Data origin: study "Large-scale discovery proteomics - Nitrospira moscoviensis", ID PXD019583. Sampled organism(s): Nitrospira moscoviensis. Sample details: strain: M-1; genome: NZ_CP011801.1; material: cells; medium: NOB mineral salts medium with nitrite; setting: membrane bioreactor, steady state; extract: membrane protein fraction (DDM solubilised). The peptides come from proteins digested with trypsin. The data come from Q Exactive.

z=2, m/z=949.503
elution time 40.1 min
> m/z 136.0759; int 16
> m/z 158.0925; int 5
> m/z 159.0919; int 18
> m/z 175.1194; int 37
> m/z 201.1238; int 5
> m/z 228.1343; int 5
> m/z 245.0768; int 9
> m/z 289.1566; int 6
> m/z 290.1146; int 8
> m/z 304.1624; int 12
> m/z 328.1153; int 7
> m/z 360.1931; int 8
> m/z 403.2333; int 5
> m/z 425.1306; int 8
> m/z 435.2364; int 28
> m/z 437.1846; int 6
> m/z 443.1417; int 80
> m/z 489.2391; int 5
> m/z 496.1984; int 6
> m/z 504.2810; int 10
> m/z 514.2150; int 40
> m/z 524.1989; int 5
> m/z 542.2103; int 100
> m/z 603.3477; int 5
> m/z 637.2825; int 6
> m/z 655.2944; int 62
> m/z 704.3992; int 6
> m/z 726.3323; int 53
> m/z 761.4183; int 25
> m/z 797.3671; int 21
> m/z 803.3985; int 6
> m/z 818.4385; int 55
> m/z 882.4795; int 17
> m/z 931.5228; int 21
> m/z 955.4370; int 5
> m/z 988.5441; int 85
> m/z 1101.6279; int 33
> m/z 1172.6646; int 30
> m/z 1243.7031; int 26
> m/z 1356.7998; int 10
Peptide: (-17.03)-QSEDVLAALGLGGTVTVER - 99%
Mods: cyclisation to pyroglutamate on the N-terminus
Calculated monoisotopic mass: 1896.9793 Da
Explained intensity: 86%
Bonds covered: 16 of 18
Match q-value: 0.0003
Organism: Nitrospira moscoviensis
Measured neutral mass: 1896.991 Da
Order not fixed by the main ion series: Q1-E3
Peak annotations:
| m/z | ion |
|---|---|
| 158.0925 | y1-NH3 |
| 175.1194 | y1 |
| 201.1238 | internal TV |
| 228.1343 | internal GLG |
| 245.0768 | internal ED |
| 304.1624 | y2 |
| 328.1153 | b3 |
| 403.2333 | y3 |
| 425.1306 | b4-H2O |
| 443.1417 | b4 |
| 504.2810 | y4 |
| 514.2150 | a5 |
| 524.1989 | b5-H2O |
| 542.2103 | b5 |
| 603.3477 | y5 |
| 637.2825 | b6-H2O |
| 655.2944 | b6 |
| 704.3992 | y6 |
| 726.3323 | b7 |
| 761.4183 | y7 |
| 797.3671 | b8 |
| 818.4385 | y8 |
| 931.5228 | y9 |
| 988.5441 | y10 |
| 1101.6279 | y11 |
| 1172.6646 | y12 |
| 1243.7031 | y13 |
| 1356.7998 | y14 |